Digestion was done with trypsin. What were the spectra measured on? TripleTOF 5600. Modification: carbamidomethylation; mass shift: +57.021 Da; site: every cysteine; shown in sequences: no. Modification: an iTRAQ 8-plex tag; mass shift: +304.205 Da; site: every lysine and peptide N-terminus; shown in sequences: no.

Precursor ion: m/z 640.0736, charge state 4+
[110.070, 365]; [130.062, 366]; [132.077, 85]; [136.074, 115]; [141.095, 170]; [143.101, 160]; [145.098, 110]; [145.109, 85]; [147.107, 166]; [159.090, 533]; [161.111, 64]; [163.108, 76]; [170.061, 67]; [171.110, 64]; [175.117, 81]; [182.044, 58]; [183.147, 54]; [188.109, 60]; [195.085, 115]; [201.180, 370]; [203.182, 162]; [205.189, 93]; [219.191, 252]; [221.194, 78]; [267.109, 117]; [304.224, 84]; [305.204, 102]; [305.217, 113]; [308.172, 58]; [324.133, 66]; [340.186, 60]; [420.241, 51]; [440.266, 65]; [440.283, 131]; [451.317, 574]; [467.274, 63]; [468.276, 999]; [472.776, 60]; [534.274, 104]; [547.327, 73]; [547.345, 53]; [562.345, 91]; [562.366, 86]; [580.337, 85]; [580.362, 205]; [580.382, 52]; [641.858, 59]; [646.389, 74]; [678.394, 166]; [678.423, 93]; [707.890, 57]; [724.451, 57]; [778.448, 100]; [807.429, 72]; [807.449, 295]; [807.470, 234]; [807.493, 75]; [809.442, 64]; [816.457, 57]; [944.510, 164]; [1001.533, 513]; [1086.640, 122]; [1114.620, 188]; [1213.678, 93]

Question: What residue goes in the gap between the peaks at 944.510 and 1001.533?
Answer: Here the gap is 57.023, a match for glycine (G) with its residue mass of 57.021.

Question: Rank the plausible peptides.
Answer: YPIEHGIVSNWDDM[Oxidation]EK [secure]

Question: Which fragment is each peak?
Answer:
110.07 → imm. H
136.07 → imm. Y
159.09 → imm. W
195.09 → int(HG)
267.11 → int(EH)
308.17 → int(HGI)
340.19 → int(PIE)
440.28 → a1
451.32 → y1
468.28 → b1
547.33 → b2-H2O
562.35 → y2-H2O
580.36 → y2
641.86 → b9-H2O++
678.42 → b3
707.89 → b10++
807.45 → b4
944.51 → b5
1001.53 → b6
1114.62 → b7
1213.68 → b8

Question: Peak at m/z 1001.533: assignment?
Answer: The ion b6 gives the peak at m/z 1001.533; it corresponds to the first 6 residues (YPIEHG), charge 1+.

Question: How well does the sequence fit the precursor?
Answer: The expected m/z is 640.0768, making the error -5.0 ppm.

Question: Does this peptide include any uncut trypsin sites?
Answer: No site was missed.